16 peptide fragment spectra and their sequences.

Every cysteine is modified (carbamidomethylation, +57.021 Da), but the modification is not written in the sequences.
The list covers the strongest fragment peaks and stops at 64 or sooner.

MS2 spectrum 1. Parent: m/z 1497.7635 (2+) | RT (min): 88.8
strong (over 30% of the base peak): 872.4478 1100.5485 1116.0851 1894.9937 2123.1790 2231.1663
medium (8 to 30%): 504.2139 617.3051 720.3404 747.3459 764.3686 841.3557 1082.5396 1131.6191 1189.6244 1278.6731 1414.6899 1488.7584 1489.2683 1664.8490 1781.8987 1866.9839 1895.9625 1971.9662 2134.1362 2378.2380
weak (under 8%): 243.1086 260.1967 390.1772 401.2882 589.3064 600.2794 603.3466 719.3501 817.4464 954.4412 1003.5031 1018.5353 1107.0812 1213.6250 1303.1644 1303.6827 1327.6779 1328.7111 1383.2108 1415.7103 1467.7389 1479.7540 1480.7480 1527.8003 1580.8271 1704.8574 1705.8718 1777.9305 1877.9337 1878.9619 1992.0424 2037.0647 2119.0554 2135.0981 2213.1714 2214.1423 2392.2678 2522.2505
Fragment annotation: 260.20 y_2 +LK, 720.34 y_6, 1003.50 y_9 +PSV, 1100.55 y_10 +P, 1213.63 y_11 +I, 1327.68 y_12 +N, 1414.69 y_13 +S, 1527.80 y_14 +L, 1664.85 y_15 +H, 1777.93 y_16 +L, 1878.96 y_17 +T, 2037.06 y_19 +SA, 2134.14 y_20 +P, 2231.17 y_21 +P, 1116.09 y_21^2, 2378.24 y_22 +F, 1189.62 y_22^2, 1303.16 y_24^2 +NI, 390.18 b_3 +NFQ, 504.21 b_4 +N, 617.31 b_5 +I, 764.37 b_6 +F, 1467.74 b_13, 1580.83 b_14 +L, 1781.90 b_16 +SN, 1894.99 b_17 +I, 1992.04 b_18 +P, 1082.54 y_10-H2O, 2213.17 y_21-H2O, 2214.14 y_21-NH3, 1107.08 y_21-H2O^2, 600.28 b_5-NH3, 747.35 b_6-NH3, 1877.93 b_17-NH3, 1415.71 b_26-H2O^2, 589.31 a_5, 1866.98 a_17, 1488.76 precursor-H2O^2, 1489.27 precursor-NH3^2, 243.11 internal QN
Rank 1: NFQNIFPPSATLHLSNIPPSVSEEDLK 0.99

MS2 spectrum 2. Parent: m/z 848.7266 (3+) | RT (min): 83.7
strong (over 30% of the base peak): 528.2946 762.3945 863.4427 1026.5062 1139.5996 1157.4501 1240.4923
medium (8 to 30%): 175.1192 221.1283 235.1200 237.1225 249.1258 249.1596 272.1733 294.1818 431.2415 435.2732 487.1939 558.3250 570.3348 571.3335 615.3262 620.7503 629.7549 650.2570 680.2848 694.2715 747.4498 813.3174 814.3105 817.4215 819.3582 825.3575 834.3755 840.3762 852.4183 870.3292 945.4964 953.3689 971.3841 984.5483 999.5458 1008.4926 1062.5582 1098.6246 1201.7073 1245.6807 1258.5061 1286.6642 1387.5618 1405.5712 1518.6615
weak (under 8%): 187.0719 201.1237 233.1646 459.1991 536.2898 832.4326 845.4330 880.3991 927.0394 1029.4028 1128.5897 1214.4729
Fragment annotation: 294.18 y_2 +FK, 431.24 y_3 +H, 528.29 y_4 +P, 615.33 y_5 +S, 762.39 y_6 +F, 863.44 y_7 +T, 1026.51 y_8 +Y, 1139.60 y_9 +L, 1286.66 y_10 +F, 487.19 b_4, 650.26 b_5 +Y, 813.32 b_6 +Y, 971.38 b_8 +GT, 1157.45 b_10 +GE, 1258.51 b_11 +T, 629.75 b_11^2, 1405.57 b_12 +F, 1518.66 b_13 +L, 845.43 y_7-H2O, 1008.49 y_8-H2O, 1240.49 b_11-H2O, 620.75 b_11-H2O^2, 1387.56 b_12-H2O, 459.20 a_4, 187.07 internal GE, 221.13 internal TF-CO, 235.12 internal PH, 249.13 internal TF
Rank 1: FSDHYYGTGETFLYTFSPHFK 0.99

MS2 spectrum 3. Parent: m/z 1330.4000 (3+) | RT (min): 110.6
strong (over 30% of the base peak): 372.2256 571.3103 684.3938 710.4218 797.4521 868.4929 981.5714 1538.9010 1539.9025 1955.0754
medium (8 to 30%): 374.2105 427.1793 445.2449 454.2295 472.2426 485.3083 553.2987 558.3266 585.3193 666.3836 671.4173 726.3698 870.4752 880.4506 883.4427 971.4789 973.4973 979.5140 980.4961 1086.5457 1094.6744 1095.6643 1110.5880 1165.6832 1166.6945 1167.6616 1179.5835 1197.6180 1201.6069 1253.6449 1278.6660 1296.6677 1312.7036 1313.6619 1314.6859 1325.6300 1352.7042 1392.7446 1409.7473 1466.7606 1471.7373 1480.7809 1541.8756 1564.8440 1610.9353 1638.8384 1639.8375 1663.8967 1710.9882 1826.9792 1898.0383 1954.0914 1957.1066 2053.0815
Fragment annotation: 372.23 y_3 +PQK, 485.31 y_4 +L, 710.42 y_7 +PGA, 797.45 y_8 +S, 868.49 y_9 +A, 981.57 y_10 +L, 1094.67 y_11 +L, 1165.68 y_12 +A, 1538.90 y_15 +PYL, 1710.99 y_17 +TA, 1954.09 y_20 +GAD, 472.24 b_5, 571.31 b_6 +V, 684.39 b_7 +L, 1110.59 b_11, 1197.62 b_12 +S, 1296.67 b_13 +V, 1409.75 b_14 +L, 1480.78 b_15 +A, 454.23 b_5-H2O, 553.30 b_6-H2O, 666.38 b_7-H2O, 1179.58 b_12-H2O, 1278.67 b_13-H2O, 374.21 internal PYL, 445.24 internal APYL, 558.33 internal PYLAL, 671.42 internal PYLALL, 1166.69 y_12 13C, 1539.90 y_15 13C
Rank 1: TAVAEVLPEAESVLATVQQVGADTAPYLALLASPGALPQK 0.90

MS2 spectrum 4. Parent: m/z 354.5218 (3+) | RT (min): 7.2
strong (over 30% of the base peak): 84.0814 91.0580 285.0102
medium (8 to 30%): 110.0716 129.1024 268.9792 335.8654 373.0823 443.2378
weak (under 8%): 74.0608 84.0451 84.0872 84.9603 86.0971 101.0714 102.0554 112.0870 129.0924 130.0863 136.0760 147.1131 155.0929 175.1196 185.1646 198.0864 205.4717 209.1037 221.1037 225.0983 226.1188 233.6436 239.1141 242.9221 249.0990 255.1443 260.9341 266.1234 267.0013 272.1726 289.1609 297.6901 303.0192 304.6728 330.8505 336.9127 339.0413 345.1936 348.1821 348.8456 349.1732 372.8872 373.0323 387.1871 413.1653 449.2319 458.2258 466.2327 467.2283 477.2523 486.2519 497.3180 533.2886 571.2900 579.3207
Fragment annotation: 147.11 y_1 +K, 74.06 y_1^2, 533.29 y_4 +KEE, 345.19 y_6^2 +GV, 467.23 y_8^2 +ED, 458.23 b_8^2, 129.10 y_1-H2O, 130.09 y_1-NH3, 387.19 y_3-H2O, 413.17 b_4-NH3, 348.85 precursor-NH3^3, 84.05 imm E-H2O, 84.08 imm K-NH3, 102.06 imm E
Rank 1: KEDGVKEEK 0.90

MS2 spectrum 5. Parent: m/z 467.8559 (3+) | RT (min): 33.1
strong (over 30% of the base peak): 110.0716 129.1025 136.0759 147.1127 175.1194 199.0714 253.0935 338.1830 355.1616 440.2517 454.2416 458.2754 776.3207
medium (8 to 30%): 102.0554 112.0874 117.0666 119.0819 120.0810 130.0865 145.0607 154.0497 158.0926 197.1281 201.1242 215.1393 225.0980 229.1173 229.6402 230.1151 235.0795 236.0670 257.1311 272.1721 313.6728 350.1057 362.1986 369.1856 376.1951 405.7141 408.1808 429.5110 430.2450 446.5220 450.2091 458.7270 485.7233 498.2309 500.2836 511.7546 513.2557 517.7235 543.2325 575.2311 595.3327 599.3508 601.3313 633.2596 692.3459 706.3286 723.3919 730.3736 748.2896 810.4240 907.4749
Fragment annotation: 175.12 y_1 +R, 338.18 y_2 +Y, 517.72 y_7^2, 575.23 y_8^2 +D, 429.51 y_9^3 +H, 253.09 b_2 +DH, 158.09 y_1-NH3, 485.72 y_7-CH4SO^2, 225.10 a_2, 446.52 precursor-CH4SO^3, 110.07 imm H, 112.09 imm R-NH3, 136.08 imm Y
Rank 1: DHDYRDM(ox)DYR 0.90

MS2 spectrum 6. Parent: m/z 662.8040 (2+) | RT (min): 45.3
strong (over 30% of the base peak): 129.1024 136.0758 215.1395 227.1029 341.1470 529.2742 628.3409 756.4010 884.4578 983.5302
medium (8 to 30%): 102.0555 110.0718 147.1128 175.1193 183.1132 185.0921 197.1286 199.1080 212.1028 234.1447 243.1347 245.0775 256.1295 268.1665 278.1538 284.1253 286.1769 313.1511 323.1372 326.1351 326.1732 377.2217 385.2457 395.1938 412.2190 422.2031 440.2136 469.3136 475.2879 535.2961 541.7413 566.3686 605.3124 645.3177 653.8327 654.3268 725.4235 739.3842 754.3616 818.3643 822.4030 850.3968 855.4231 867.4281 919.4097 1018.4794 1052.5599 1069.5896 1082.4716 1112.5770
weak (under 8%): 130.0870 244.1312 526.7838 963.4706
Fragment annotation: 147.11 y_1 +K, 818.36 y_6, 919.41 y_7 +T, 1082.47 y_8 +Y, 541.74 y_8^2, 243.13 b_2 +EI, 129.10 y_1-H2O, 130.09 y_1-NH3, 754.36 y_6-CH4SO, 1018.48 y_8-CH4SO, 102.06 a_1, 215.14 a_2, 110.07 imm H, 136.08 imm Y
Rank 1: EIYTSNHM(ox)WK 0.90

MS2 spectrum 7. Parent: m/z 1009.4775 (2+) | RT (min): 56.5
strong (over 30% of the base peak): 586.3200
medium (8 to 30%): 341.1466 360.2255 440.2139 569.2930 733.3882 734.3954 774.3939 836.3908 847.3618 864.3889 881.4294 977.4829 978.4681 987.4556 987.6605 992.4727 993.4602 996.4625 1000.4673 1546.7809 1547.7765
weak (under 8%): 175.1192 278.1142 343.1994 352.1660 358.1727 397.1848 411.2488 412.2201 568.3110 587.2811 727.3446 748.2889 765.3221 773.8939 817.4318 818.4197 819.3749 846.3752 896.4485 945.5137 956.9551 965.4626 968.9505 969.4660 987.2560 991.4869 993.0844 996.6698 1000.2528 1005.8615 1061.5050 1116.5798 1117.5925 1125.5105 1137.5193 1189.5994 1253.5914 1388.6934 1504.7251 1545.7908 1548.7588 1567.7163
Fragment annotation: 175.12 y_1 +R, 411.25 y_3 +HV, 734.40 y_6 +PPE, 881.43 y_7 +M(ox), 996.46 y_8 +D, 1125.51 y_9 +E, 1253.59 y_10 +K, 1567.72 y_13 +DAQ, 352.17 b_3 +FGF, 1137.52 b_10, 817.43 y_7-CH4SO, 1061.51 y_9-CH4SO, 1189.60 y_10-CH4SO, 1388.69 y_12-CH4SO, 977.48 precursor-CH4SO^2, 1000.47 precursor-H2O^2
Rank 1: FGFVDAQKEDM(ox)PPEHVR 0.99

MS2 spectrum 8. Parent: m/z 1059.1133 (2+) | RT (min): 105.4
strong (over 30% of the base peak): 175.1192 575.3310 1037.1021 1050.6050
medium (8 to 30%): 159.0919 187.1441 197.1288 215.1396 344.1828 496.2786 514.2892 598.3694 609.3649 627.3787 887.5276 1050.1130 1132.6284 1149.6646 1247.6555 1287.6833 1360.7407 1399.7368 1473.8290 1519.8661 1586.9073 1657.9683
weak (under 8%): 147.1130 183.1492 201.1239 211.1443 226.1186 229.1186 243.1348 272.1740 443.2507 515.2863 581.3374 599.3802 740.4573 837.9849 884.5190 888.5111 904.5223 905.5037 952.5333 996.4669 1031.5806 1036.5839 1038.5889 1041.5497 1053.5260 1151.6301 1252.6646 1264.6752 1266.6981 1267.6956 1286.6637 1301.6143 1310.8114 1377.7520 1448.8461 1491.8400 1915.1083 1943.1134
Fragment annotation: 175.12 y_1 +R, 598.37 y_5, 1149.66 y_9, 575.33 y_9^2, 1264.68 y_10 +D, 1377.75 y_11 +L, 837.98 y_14^2 +ALL, 887.53 y_15^2 +V, 215.14 b_2 +TL, 344.18 b_3 +E, 443.25 b_4 +V, 514.29 b_5 +A, 627.38 b_6 +L, 740.46 b_7 +L, 1519.87 b_13, 1943.11 b_17, 581.34 y_5-NH3, 884.52 y_7-NH3, 1031.58 y_8-NH3, 1132.63 y_9-NH3, 1247.66 y_10-NH3, 1360.74 y_11-NH3, 1473.83 y_12-NH3, 1586.91 y_13-NH3, 1657.97 y_14-NH3, 197.13 b_2-H2O, 496.28 b_5-H2O, 609.36 b_6-H2O, 187.14 a_2, 599.38 a_6, 1915.11 a_17, 1050.11 precursor-H2O^2, 1050.61 precursor-NH3^2, 183.15 internal PL-CO, 201.12 internal EV-CO, 211.14 internal PL, 229.12 internal EV, 243.13 internal LE
Rank 1: TLEVALLLDTFFRPLNVR 0.99

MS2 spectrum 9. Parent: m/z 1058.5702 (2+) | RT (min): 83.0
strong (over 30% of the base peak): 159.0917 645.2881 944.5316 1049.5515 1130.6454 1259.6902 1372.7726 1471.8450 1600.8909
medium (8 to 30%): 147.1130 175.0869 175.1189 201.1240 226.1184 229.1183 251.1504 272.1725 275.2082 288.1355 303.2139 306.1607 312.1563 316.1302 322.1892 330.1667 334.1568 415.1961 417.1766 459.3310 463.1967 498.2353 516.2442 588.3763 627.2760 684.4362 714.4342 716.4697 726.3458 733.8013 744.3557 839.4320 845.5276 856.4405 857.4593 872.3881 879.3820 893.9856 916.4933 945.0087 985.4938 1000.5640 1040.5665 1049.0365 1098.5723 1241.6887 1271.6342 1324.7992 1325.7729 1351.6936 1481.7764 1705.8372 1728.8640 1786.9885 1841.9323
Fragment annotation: 147.11 y_1 +K, 275.21 y_2 +K, 459.33 y_4 +AL, 588.38 y_5 +E, 716.47 y_6 +K, 1130.65 y_10, 1259.69 y_11 +E, 1372.77 y_12 +L, 1471.85 y_13 +V, 1600.89 y_14 +E, 1786.99 y_15 +W, 893.99 y_15^2, 229.12 b_2 +EV, 330.17 b_3 +T, 516.24 b_4 +W, 645.29 b_5 +E, 744.36 b_6 +V, 1271.63 b_11, 1728.86 b_15, 1841.93 b_16 +L, 985.49 b_17^2 +K, 1241.69 y_11-H2O, 312.16 b_3-H2O, 498.24 b_4-H2O, 627.28 b_5-H2O, 726.35 b_6-H2O, 839.43 b_7-H2O, 201.12 a_2, 1049.55 precursor-H2O^2, 288.14 internal TW, 316.13 internal WE, 415.20 internal WEV, 417.18 internal TWE, 159.09 imm W
Rank 1: EVTWEVLEGEVEKEALKK 0.99

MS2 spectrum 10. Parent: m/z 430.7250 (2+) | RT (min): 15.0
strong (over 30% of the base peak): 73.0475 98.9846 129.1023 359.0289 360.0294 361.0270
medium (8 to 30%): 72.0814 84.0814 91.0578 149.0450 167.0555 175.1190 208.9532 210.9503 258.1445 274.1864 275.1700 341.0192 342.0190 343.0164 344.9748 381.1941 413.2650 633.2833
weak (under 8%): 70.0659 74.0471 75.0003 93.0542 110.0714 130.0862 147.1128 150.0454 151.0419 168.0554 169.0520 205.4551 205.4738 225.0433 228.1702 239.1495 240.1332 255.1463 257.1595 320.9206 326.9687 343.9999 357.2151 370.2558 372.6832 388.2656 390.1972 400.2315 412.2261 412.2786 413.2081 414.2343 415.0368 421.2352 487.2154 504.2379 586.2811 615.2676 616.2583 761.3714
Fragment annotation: 147.11 y_1 +K, 275.17 y_2 +Q, 390.20 y_3 +D, 504.24 y_4 +N, 633.28 y_5 +E, 761.37 y_6 +K, 381.19 y_6^2, 228.17 b_2 +VK, 357.22 b_3 +E, 586.28 b_5 +ND, 129.10 y_1-H2O, 130.09 y_1-NH3, 257.16 y_2-H2O, 258.14 y_2-NH3, 487.22 y_4-NH3, 615.27 y_5-H2O, 616.26 y_5-NH3, 372.68 y_6-NH3^2, 72.08 imm V, 84.08 imm K-NH3
Rank 1: VKENDQK 0.90

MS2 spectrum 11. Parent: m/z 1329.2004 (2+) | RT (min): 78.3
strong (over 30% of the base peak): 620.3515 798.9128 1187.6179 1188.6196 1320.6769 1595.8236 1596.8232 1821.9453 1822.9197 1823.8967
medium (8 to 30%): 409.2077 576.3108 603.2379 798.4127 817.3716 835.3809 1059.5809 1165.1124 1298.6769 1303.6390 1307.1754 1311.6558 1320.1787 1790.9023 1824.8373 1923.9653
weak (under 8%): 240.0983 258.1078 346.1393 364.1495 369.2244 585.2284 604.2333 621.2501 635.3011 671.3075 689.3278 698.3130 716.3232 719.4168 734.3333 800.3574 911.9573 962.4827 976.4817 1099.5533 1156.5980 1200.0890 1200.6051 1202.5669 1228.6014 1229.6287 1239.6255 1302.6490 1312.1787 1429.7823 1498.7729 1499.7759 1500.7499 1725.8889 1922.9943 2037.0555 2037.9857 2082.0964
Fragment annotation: 576.31 y_6, 1059.58 y_10, 1429.78 y_13 +VRD, 1165.11 y_21^2, 1229.63 y_22^2 +E, 1099.55 b_10, 1228.60 b_11 +E, 2082.10 b_18, 1156.60 y_11-H2O, 409.21 b_4-NH3, 1821.95 b_16-H2O, 1822.92 b_16-NH3, 911.96 b_16-NH3^2, 1320.18 precursor-H2O^2, 1320.68 precursor-NH3^2
Rank 1: AKEPTTQITEEVRDQLLEASAATR 0.90

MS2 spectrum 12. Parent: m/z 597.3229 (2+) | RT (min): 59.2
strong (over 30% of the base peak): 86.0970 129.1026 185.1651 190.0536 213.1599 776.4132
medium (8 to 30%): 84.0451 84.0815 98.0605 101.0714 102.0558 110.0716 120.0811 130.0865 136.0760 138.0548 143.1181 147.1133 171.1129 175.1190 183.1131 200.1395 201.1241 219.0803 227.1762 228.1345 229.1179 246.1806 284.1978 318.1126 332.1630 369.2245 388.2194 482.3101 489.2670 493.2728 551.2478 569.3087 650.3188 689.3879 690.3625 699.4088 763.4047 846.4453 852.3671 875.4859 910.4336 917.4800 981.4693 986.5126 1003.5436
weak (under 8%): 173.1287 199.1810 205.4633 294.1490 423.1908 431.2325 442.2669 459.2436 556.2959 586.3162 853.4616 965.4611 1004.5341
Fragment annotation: 147.11 y_1 +K, 294.15 y_2 +M(ox), 423.19 y_3 +E, 551.25 y_4 +Q, 650.32 y_5 +V, 763.40 y_6 +L, 910.43 y_7 +M(ox), 981.47 y_8 +A, 213.16 b_2 +VL, 284.20 b_3 +A, 431.23 b_4 +M(ox), 129.10 y_1-H2O, 130.09 y_1-NH3, 586.32 y_5-CH4SO, 699.41 y_6-CH4SO, 846.45 y_7-CH4SO, 917.48 y_8-CH4SO, 185.17 a_2, 332.16 internal LAM(ox), 84.05 imm E-H2O, 84.08 imm K-NH3, 86.10 imm L/I, 101.07 imm Q, 102.06 imm E
Rank 1: VLAM(ox)LVQEM(ox)K 0.99

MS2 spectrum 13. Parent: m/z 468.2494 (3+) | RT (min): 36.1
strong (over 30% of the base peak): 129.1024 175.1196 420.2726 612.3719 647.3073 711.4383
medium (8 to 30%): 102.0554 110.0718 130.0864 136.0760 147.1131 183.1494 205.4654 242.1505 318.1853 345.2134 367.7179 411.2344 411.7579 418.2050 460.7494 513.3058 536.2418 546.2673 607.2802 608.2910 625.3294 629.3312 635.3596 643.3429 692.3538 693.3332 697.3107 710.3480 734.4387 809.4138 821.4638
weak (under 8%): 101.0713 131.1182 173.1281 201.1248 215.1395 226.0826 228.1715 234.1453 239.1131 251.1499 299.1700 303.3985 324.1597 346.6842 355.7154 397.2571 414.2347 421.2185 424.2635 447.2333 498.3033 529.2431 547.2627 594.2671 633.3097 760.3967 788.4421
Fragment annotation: 175.12 y_1 +R, 418.21 y_3 +NE, 546.27 y_4 +Q, 647.31 y_5 +T, 324.16 y_5^2, 760.40 y_6 +I, 643.34 b_6, 529.24 y_4-NH3, 625.33 b_6-H2O, 101.07 imm Q, 102.06 imm E
Rank 1: KLENGTITQNER 0.90

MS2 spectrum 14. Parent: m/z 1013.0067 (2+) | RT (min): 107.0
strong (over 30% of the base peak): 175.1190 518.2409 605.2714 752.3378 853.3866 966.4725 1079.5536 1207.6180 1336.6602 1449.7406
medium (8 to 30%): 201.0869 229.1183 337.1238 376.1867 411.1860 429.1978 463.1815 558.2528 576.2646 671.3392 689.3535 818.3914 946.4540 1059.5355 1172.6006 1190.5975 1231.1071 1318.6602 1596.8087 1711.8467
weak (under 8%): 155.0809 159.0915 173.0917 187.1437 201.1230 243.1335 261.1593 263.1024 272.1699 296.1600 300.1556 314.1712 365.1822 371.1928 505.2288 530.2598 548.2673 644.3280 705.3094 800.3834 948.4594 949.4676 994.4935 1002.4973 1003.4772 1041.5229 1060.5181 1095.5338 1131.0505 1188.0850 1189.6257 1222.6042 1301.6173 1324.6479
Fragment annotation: 175.12 y_1 +R, 518.24 y_4 +PMD, 605.27 y_5 +S, 752.34 y_6 +F, 853.39 y_7 +T, 966.47 y_8 +L, 1079.55 y_9 +I, 1207.62 y_10 +Q, 1336.66 y_11 +E, 1449.74 y_12 +L, 1596.81 y_13 +F, 1711.85 y_14 +D, 201.09 b_2 +EA, 314.17 b_3 +L, 429.20 b_4 +D, 576.26 b_5 +F, 689.35 b_6 +L, 818.39 b_7 +E, 946.45 b_8 +Q, 1059.54 b_9 +I, 948.46 y_8-H2O, 1190.60 y_10-NH3, 1318.66 y_11-H2O, 296.16 b_3-H2O, 411.19 b_4-H2O, 558.25 b_5-H2O, 671.34 b_6-H2O, 800.38 b_7-H2O, 1041.52 b_9-H2O, 173.09 a_2, 548.27 a_5, 201.12 internal LD-CO, 229.12 internal LD, 243.13 internal LE, 261.16 internal FL, 263.10 internal DF, 300.16 internal ALD, 371.19 internal LEQ, 376.19 internal LDF, 505.23 internal DFLE, 949.47 y_8-H2O 13C
Rank 1: EALDFLEQILTFSPMDR 0.99

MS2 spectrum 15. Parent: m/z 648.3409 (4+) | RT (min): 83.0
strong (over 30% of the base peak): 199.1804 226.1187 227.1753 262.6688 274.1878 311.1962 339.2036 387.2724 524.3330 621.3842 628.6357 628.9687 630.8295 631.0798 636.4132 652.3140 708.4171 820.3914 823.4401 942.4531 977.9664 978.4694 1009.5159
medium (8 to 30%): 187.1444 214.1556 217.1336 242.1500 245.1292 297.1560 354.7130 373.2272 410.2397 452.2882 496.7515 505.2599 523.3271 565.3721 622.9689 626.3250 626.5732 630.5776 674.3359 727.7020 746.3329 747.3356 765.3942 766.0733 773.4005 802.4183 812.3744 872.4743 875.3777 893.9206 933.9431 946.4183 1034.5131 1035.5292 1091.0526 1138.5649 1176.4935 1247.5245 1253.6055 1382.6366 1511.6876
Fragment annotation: 274.19 y_2 +VR, 387.27 y_3 +I, 524.33 y_4 +H, 262.67 y_4^2, 621.38 y_5 +P, 311.20 y_5^2, 708.42 y_6 +S, 354.71 y_6^2, 823.44 y_7 +D, 1009.52 y_8 +W, 505.26 y_8^2, 1138.56 y_9 +E, 1253.61 y_10 +D, 1382.64 y_11 +E, 1511.69 y_12 +E, 820.39 y_13^2 +K, 893.92 y_14^2 +F, 942.45 y_15^2 +P, 628.64 y_15^3, 977.97 y_16^2 +A, 652.31 y_16^3, 1034.51 y_17^2 +I, 1091.05 y_18^2 +L, 727.70 y_18^3, 765.39 y_19^3 +L, 630.58 y_21^4 +PQ, 297.16 b_3 +APQ, 410.24 b_4 +L, 523.33 b_5 +L, 636.41 b_6 +I, 496.75 y_8-NH3^2, 747.34 y_12-H2O^2, 933.94 y_15-NH3^2, 199.18 internal LL-CO, 214.16 internal QL-CO, 217.13 internal PF-CO, 226.12 internal PQ, 227.18 internal LL, 242.15 internal QL, 245.13 internal PF, 339.20 internal PQL, 373.23 internal PFK, 452.29 internal PQLL, 565.37 internal PQLLI, 746.33 internal PFKEED, 628.97 y_15^3 13C, 630.83 y_21^4 13C, 631.08 y_21^4 13C2, 978.47 y_16^2 13C
Rank 1: APQLLIAPFKEEDEWDSPHIVR 0.99

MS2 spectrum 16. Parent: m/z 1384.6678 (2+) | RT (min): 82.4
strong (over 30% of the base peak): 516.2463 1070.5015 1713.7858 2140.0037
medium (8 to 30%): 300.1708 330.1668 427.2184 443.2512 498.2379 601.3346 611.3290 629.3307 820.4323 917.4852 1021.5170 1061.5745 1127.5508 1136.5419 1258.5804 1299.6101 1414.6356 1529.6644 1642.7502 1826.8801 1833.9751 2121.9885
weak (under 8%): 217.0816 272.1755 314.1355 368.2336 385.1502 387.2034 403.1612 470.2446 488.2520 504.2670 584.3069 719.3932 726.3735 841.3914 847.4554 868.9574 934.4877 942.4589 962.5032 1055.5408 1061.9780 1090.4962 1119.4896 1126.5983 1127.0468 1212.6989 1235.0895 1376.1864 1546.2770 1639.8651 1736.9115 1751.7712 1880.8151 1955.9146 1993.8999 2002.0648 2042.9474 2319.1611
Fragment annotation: 504.27 y_4, 719.39 y_6 +SK, 847.46 y_8 +GA, 934.49 y_9 +S, 1021.52 y_10 +S, 1136.54 y_11 +D, 1299.61 y_12 +Y, 1414.64 y_13 +D, 1529.66 y_14 +D, 1642.75 y_15 +I, 1713.79 y_16 +A, 1826.88 y_17 +I, 1955.91 y_18 +E, 2042.95 y_19 +S, 2140.00 y_20 +P, 1070.50 y_20^2, 1127.05 y_21^2 +I, 1235.09 y_23^2 +SE, 300.17 b_2 +LW, 387.20 b_3 +S, 516.25 b_4 +E, 629.33 b_5 +I, 942.46 b_8 +PSE, 1055.54 b_9 +I, 2121.99 y_20-H2O, 498.24 b_4-H2O, 272.18 a_2, 488.25 a_4, 601.33 a_5, 217.08 internal SE, 314.14 internal PSE, 330.17 internal SEI, 385.15 internal WSE-H2O, 403.16 internal WSE, 427.22 internal SEIP, 1127.55 y_21^2 13C
Rank 1: LWSEIPSEIAIDDYDSSGASKDEIK 0.99

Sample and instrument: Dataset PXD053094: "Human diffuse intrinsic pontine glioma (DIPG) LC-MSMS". Organism of origin: Homo sapiens. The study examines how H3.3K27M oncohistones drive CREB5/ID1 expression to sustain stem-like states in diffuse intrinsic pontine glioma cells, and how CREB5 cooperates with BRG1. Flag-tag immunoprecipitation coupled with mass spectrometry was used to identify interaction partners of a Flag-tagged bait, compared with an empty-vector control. Recorded for this sample: material: anti-Flag immunoprecipitate from whole-cell lysate; extract: Flag affinity pull-down, SDS-PAGE gel bands. Protease for the digest: trypsin. Fragmentation by HCD; spectra measured on Q Exactive HF.